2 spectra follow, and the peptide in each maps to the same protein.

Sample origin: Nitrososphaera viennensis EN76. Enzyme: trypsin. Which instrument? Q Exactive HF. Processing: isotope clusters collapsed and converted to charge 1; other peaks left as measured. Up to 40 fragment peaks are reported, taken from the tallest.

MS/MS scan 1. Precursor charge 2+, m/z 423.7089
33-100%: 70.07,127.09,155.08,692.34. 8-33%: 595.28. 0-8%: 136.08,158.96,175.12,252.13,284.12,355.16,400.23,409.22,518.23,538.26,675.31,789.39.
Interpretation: GPPGEAYR - 0.99
Annotated peaks: 70.07 (imm. P); 127.09 (a2); 136.08 (imm. Y); 155.08 (b2); 175.12 (y1); 252.13 (b3); 284.12 (internal-PGE); 355.16 (internal-PGEA); 409.22 (y3); 518.23 (internal-PGEAY); 538.26 (y4); 595.28 (y5); 675.31 (y6-NH3); 692.34 (y6); 789.39 (y7)

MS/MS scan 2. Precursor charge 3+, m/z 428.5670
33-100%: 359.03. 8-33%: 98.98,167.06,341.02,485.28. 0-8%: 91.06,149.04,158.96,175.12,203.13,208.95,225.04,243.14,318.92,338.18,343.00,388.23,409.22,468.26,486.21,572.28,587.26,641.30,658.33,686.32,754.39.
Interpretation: VTHAYNIPGGVR - 0.99
Annotated peaks: 175.12 (y1); 243.14 (y5^2); 338.18 (b3); 388.23 (y4); 409.22 (b4); 468.26 (y5-NH3); 485.28 (y5); 486.21 (internal-HAYN); 572.28 (b5); 658.33 (a6); 686.32 (b6)

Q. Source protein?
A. NADH-quinone oxidoreductase subunit D (nuoD, A0A060HPD0).

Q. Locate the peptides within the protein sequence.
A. VTHAYNIPGGVR (169-180), GPPGEAYR (314-321).

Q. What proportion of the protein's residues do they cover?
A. 5% of the sequence (20 out of 386 residues).